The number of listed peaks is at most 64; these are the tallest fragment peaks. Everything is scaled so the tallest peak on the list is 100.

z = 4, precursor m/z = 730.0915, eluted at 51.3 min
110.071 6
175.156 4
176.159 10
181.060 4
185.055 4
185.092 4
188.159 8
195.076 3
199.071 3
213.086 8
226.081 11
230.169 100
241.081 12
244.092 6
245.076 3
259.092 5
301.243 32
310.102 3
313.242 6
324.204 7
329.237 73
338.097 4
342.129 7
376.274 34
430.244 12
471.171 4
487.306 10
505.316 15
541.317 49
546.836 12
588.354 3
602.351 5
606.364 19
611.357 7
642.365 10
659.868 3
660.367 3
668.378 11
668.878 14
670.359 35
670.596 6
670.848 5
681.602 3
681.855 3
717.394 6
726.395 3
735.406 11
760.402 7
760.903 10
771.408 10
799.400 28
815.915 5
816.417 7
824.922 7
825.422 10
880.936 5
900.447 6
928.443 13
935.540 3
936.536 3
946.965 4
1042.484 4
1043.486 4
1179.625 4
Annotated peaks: 376.274 [y1]; 505.316 [y2]; 606.364 [y3]; 735.406 [y4]; 546.836 [y5++]; 611.357 [y6++]; 668.378 [y7++]; 329.237 [b1]; 541.317 [b3]; 670.359 [b4]; 799.400 [b5]; 928.443 [b6]; 1042.484 [b7]; 487.306 [y2-H2O]; 588.354 [y3-H2O]; 717.394 [y4-H2O]; 602.351 [y6-H2O++]; 659.868 [y7-NH3++]; 760.402 [y9-H3PO4++]; 824.922 [y10-H3PO4++]; 301.243 [a1]; 642.365 [a4]; 771.408 [a5]; 900.447 [a6]; 185.092 [int(PD-CO)]; 213.086 [int(PD)]; 226.081 [int(EN-H2O)]; 241.081 [int(EE-H2O)]; 244.092 [int(EN)]; 245.076 [int(DE)]; 259.092 [int(EE)]; 342.129 [int(PDE)]; 471.171 [int(PDEE)]; 230.169 [intact tag]; 660.367 [y7-NH3++ M+1]; 668.878 [y7++ M+1]; 760.903 [y9-H3PO4++ M+1]; 825.422 [y10-H3PO4++ M+1]; 1043.486 [b7 M+1]
Peptide matches:
1. (tmt)-VPDEEENEES(ph)DNEK(tmt)ETEK(tmt) (99%)
Molecular formula: C109[13C]12H193N25[15N]3O52P; Theoretical neutral mass: 2916.3370 Da; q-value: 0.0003; Organism: Homo sapiens

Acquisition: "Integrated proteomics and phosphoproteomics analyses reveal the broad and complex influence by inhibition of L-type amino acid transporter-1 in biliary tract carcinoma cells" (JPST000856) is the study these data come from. The origin of the sample is Homo sapiens. Sample conditions: strain: KKU-100; material: biliary tract cancer cells; extract: IMAC phosphopeptide enrichment. Digestion: trypsin. The mass spectrometer was Q Exactive.